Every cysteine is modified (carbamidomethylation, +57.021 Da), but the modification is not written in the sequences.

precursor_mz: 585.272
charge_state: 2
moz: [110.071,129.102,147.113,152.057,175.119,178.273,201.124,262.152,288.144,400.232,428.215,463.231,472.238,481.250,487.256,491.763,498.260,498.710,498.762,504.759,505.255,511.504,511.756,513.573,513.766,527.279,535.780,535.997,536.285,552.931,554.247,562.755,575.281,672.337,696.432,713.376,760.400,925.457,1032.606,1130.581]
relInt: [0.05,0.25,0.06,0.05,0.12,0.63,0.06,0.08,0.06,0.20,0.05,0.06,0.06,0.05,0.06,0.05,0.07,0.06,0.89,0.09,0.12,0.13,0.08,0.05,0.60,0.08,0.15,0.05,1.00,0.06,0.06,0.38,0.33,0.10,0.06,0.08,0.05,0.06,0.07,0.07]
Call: RKDPFS[Phospho]PDK 99%
Formula: C48H77N14O18P; Explained intensity: 35%; Bonds covered: 2 of 8; Observed mass: 1168.529 Da; Residues the ladder does not order: R1-D3, P4-D8
Identified fragments: 536.285 is parent-H3PO4++, 575.281 is y5-H3PO4, 129.102 is y1-H2O, 400.232 is b3, 672.337 is y6-H3PO4, 713.376 is b6-H3PO4, 498.710 is y8-NH3++, 147.113 is y1, 288.144 is y5-H3PO4++, 925.457 is b8-H3PO4, 463.231 is b8-H3PO4++, 428.215 is y4-H3PO4

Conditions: Species listed for the study: Saccharomyces cerevisiae and Homo sapiens. MS/MS acquired on Orbitrap Fusion Lumos.